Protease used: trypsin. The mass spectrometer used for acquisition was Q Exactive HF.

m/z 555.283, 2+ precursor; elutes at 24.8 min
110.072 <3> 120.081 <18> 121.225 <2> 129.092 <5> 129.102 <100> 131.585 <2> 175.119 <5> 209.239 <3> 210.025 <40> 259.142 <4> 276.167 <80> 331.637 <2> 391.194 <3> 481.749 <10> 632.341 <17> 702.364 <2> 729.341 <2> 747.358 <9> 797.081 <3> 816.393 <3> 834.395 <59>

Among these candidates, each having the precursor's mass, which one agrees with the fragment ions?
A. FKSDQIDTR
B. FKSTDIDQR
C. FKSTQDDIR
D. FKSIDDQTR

Answer: A

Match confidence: 0.99
Identified fragments: 120.081 [Imm-F] | 175.119 [y(1)+] | 259.142 [b(2)-NH3+] | 276.167 [b(2)+] | 391.194 [y(3)+] | 481.749 [y(8)++] | 632.341 [y(5)+] | 729.341 [y(6)-H2O+] | 747.358 [y(6)+] | 816.393 [b(7)-H2O+] | 834.395 [b(7)+]